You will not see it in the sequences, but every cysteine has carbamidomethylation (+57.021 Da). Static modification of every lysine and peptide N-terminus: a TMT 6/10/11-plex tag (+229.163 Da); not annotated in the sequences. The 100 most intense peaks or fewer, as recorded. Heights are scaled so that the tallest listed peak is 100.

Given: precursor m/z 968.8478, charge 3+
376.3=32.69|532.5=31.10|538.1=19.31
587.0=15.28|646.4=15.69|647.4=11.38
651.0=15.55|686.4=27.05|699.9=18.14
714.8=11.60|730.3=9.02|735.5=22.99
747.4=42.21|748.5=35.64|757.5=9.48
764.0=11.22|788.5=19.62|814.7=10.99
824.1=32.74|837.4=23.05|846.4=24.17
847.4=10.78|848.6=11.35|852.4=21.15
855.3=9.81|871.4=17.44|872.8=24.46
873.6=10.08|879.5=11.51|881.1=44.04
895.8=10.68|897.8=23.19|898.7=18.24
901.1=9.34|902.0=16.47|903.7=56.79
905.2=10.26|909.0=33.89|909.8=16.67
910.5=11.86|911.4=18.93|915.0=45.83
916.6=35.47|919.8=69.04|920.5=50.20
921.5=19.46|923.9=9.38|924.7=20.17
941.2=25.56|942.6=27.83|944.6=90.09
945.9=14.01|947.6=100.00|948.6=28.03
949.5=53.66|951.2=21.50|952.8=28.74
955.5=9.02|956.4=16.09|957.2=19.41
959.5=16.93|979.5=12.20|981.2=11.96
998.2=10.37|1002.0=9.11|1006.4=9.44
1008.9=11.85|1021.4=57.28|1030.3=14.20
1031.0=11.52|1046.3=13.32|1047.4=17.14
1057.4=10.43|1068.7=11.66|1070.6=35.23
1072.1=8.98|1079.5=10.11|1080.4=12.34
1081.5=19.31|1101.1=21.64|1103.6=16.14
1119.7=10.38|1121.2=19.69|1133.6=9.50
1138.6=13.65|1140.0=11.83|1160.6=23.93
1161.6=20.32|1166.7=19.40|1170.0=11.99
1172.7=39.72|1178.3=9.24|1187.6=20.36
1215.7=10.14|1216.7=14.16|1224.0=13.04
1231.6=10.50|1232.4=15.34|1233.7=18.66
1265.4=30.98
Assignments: 376.3 -> y(1), 532.5 -> y(3), 538.1 -> b(6)-H3PO4^2+, 587.0 -> b(6)^2+, 646.4 -> y(4), 651.0 -> b(8)-H3PO4^2+, 699.9 -> b(8)^2+, 735.5 -> b(9)^2+, 747.4 -> y(5), 757.5 -> b(3)-H3PO4, 764.0 -> b(10)^2+, 788.5 -> b(11)-H3PO4^2+, 824.1 -> b(12)-H3PO4^2+, 837.4 -> b(11)^2+ or b(3)-H2O, 846.4 -> y(6), 847.4 -> y(6) iso1, 881.1 -> b(14)-H3PO4^2+, 924.7 -> y(17)^2+ or b(4)-H2O, 942.6 -> b(4), 947.6 -> y(7), 948.6 -> y(7) iso1, 959.5 -> b(5)-H3PO4, 979.5 -> b(15)^2+, 981.2 -> b(16)-H3PO4^2+, 1030.3 -> b(16)^2+, 1070.6 -> b(17)-H2O^2+, 1079.5 -> b(17)^2+, 1103.6 -> y(9), 1160.6 -> y(10), 1161.6 -> y(10) iso1, 1166.7 -> b(20)-H3PO4^2+, 1172.7 -> b(6), 1215.7 -> b(20)^2+, 1265.4 -> b(21)^2+
Likeliest peptide: TKS[Phospho]SDDLLAGM[Oxidation]AGGVTVTNGVK 55%; TKSS[Phospho]DDLLAGM[Oxidation]AGGVTVTNGVK 30%; T[Phospho]KSSDDLLAGM[Oxidation]AGGVTVTNGVK 15%
Localization is not certain.

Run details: Derived from Homo sapiens. Experimental condition: strain: HEK293T; material: cells; extract: phosphopeptide enrichment (Fe-NTA); fraction: 1. The protease used was trypsin. Tandem mass spectra were obtained on Orbitrap Fusion Lumos by means of CID fragmentation. Fragment masses are of low resolution, good to about 0.5 m/z.